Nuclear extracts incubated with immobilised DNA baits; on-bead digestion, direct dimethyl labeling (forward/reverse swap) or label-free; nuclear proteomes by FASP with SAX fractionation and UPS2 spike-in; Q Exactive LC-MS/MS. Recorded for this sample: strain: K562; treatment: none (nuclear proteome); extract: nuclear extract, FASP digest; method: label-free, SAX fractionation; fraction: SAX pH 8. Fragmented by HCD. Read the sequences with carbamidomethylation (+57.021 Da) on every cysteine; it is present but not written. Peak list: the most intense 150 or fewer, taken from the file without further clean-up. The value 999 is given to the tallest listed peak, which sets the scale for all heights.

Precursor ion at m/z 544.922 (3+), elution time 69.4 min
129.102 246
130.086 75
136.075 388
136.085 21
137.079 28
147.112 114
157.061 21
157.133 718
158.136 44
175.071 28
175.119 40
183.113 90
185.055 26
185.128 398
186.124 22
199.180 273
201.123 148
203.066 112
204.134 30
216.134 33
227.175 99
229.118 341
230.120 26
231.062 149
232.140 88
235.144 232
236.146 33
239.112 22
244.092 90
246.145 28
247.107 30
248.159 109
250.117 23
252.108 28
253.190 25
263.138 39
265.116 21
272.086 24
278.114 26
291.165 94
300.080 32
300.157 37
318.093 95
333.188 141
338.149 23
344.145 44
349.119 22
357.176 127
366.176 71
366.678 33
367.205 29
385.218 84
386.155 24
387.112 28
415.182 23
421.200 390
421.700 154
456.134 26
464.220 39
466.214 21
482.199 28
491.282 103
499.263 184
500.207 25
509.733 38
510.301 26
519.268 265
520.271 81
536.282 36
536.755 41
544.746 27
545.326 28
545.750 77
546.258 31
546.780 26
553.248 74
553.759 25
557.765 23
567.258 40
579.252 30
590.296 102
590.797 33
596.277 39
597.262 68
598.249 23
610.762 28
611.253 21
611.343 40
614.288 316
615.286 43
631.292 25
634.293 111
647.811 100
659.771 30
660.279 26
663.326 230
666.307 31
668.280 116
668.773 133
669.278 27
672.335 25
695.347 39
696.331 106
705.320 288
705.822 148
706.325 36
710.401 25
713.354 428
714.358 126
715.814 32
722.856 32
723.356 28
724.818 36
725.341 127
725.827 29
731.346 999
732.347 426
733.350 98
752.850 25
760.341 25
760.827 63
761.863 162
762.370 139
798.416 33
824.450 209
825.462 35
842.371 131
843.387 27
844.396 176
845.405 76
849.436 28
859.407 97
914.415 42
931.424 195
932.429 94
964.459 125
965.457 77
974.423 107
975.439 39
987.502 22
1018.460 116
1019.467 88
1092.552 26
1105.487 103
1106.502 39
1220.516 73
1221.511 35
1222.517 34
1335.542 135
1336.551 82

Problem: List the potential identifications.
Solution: LAIDDSSSMVDNHTK
Match probability: 99%
Other contenders: none

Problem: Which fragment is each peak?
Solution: 147.11 y1, 248.16 y2, 385.22 y3, 499.26 y4, 614.29 y5, 713.35 y6, 844.40 y7, 931.42 y8, 466.21 y8++, 1018.46 y9, 509.73 y9++, 1105.49 y10, 553.25 y10++, 1220.52 y11, 610.76 y11++, 1335.54 y12, 668.28 y12++, 724.82 y13++, 760.34 y14++, 185.13 b2, 129.10 y1-H2O, 130.09 y1-NH3, 367.21 y3-H2O, 596.28 y5-H2O, 597.26 y5-NH3, 695.35 y6-H2O, 696.33 y6-NH3, 715.81 y13-H2O++, 157.13 a2, 300.08 int DDS-H2O, 300.16 int AID, 318.09 int DDS, 344.15 int IDD, 415.18 int AIDD, 158.14 a2 isotope, 615.29 y5 isotope, 714.36 y6 isotope, 845.41 y7 isotope, 932.43 y8 isotope, 1019.47 y9 isotope, 1221.51 y11 isotope, 1222.52 y11 2nd isotope, 1336.55 y12 isotope

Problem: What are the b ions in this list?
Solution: b2.